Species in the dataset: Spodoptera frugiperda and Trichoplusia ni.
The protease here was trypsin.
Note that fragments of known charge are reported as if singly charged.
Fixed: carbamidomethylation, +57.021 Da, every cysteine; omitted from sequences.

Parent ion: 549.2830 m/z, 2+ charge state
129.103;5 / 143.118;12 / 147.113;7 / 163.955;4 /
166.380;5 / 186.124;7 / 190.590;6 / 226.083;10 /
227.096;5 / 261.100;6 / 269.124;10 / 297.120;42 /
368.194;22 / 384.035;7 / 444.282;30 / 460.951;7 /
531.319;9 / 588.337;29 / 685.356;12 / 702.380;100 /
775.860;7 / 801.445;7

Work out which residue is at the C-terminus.
Lysine, i.e. K.

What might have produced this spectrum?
{"[Gln->pyro-Glu]-QNAVNGSPSLK": "99%"}

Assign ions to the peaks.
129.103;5 y1-H2O / 143.118;12 unassigned / 147.113;7 y1 / 163.955;4 unassigned /
166.380;5 unassigned / 186.124;7 unassigned / 190.590;6 unassigned / 226.083;10 b2 /
227.096;5 unassigned / 261.100;6 unassigned / 269.124;10 a3 / 297.120;42 b3 /
368.194;22 unassigned / 384.035;7 unassigned / 444.282;30 y4 / 460.951;7 unassigned /
531.319;9 y5 / 588.337;29 y6 / 685.356;12 y7-NH3 / 702.380;100 y7 /
775.860;7 unassigned / 801.445;7 y8